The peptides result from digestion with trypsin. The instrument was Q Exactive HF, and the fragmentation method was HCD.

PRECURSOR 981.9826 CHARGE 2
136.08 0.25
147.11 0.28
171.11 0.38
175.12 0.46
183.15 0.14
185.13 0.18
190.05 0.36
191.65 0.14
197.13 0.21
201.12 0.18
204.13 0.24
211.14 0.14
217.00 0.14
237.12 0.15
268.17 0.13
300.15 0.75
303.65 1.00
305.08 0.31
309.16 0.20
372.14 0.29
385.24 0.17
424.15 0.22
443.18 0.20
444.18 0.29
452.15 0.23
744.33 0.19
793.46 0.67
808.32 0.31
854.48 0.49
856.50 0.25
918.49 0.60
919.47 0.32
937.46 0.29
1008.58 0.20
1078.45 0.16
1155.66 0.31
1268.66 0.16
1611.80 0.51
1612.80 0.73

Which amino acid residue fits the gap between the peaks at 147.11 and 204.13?
Peak-to-peak difference 57.02; matches glycine (G), residue mass 57.02.

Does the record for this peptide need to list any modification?
Yes. The peptide carries the following: acetylation on the N-terminus and oxidation on M1.

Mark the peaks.
147.11,y1
190.05,b1
204.13,y2
305.08,b2
309.16,internal-PPN
424.15,a3
452.15,b3
793.46,y8
808.32,b6
1008.58,y10
1155.66,y11

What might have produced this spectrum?
[Acetyl]-M[Oxidation]DFENLFSKPPNPALGK
Probability correct: 99%

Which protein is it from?
Zinc finger CCCH domain-containing protein 8 (ZC3H8, Q8N5P1, Homo sapiens), residues 1 to 17.

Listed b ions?
b1, b2, b3 and b6.

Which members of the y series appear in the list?
y1, y2, y8, y10 and y11.